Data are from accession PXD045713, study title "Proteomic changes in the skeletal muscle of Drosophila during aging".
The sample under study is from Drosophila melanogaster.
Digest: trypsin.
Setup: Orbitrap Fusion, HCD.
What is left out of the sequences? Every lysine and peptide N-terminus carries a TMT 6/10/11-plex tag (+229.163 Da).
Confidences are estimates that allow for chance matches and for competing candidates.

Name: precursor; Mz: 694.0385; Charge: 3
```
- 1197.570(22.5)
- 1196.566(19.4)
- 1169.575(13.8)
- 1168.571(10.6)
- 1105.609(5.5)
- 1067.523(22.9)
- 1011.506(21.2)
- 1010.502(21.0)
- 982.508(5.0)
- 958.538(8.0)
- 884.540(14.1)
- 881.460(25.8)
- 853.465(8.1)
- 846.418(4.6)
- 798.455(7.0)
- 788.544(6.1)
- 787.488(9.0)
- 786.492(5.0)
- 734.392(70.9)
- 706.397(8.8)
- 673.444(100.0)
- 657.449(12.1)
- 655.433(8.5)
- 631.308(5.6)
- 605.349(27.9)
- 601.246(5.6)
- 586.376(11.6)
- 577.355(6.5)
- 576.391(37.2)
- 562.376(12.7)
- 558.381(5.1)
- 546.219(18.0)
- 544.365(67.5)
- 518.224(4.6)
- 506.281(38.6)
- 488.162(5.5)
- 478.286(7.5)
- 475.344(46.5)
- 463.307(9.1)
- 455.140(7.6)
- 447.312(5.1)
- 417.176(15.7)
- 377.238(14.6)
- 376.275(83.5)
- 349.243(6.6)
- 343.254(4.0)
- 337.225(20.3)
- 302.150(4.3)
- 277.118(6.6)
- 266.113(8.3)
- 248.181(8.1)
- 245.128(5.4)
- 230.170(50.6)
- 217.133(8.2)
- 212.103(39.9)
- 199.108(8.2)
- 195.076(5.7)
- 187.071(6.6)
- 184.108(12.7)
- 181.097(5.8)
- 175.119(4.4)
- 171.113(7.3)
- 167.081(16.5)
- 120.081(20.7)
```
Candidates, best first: {"FEVEFEGEPNPTVK": "99%"}
Elemental formula: C90[13C]8H148N18[15N]2O29 | Theoretical neutral mass: 2079.0930 Da | Error: +0.3 ppm | Bonds covered: 13 of 13 | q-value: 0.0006 | Measured neutral mass: 2079.094 Da
Fragment assignments: y4 (673.444), y1 (376.275), b4 (734.392), whole tag (230.170), y2 (475.344), internal-PN (212.103), b2 (506.281), y3 (576.391), b3 (605.349), b5 (881.460), b7 (1067.523), b8 M+1 (1197.570), b6 M+1 (1011.506), b6 (1010.502), Imm-F (120.081), y4^2 (337.225), b8 (1196.566), b1 (377.238), y6 (884.540), a8 M+1 (1169.575), internal-PN-CO (184.108), a8 (1168.571), y5 (787.488), a4 (706.397), y4-H2O (655.433), internal-PT (199.108), a5 (853.465), a2 (478.286), internal-PT-CO (171.113), a1 (349.243), internal-EF (277.118), internal-EG (187.071), a3 (577.355), internal-PT-H2O (181.097), y3-H2O (558.381), a6 (982.508)